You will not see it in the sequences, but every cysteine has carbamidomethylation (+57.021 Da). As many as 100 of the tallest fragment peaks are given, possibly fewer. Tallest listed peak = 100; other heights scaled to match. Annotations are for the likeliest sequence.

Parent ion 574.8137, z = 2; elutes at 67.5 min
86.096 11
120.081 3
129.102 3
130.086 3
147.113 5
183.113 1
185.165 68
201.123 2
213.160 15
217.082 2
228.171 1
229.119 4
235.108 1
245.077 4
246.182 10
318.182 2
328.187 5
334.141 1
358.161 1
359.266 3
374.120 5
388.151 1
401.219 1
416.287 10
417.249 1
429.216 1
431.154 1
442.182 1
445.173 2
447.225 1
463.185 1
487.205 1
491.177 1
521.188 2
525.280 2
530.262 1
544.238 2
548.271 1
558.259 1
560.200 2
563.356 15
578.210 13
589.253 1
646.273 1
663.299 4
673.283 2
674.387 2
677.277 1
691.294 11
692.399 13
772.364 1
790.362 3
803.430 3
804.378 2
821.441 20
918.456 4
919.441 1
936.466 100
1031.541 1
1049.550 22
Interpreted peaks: [(147.113, "y1"), (246.182, "y2"), (359.266, "y3"), (416.287, "y4"), (563.356, "y5"), (692.399, "y6"), (821.441, "y7"), (936.466, "y8"), (1049.550, "y9"), (525.280, "y9++"), (213.160, "b2"), (328.187, "b3"), (790.362, "b7"), (129.102, "y1-H2O"), (130.086, "y1-NH3"), (228.171, "y2-H2O"), (674.387, "y6-H2O"), (803.430, "y7-H2O"), (918.456, "y8-H2O"), (919.441, "y8-NH3"), (1031.541, "y9-H2O"), (185.165, "a2"), (201.123, "internal LD-CO"), (217.082, "internal DE-CO"), (229.119, "internal LD"), (245.077, "internal DE"), (318.182, "internal FGI"), (334.141, "internal EFG"), (358.161, "internal LDE"), (374.120, "internal DEE"), (417.249, "internal FGIV"), (447.225, "internal EFGI"), (463.185, "internal EEFG"), (487.205, "internal LDEE"), (521.188, "internal DEEF"), (86.096, "imm(L/I)"), (120.081, "imm(F)")]
Rank 1: VLDEEFGIVK
Certainty: near certain
Formula: C53H85N11O17; Calculated mass: 1147.6125 Da; Bond coverage: 9 of 9; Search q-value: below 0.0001

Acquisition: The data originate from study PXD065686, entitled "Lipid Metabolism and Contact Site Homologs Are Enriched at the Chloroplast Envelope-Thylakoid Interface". Species: Lathyrus oleraceus. Sample details: material: chloroplast membrane fraction; extract: sucrose gradient membrane fraction, in-gel tryptic digest. Digestion was done with trypsin. MS used: Orbitrap Eclipse.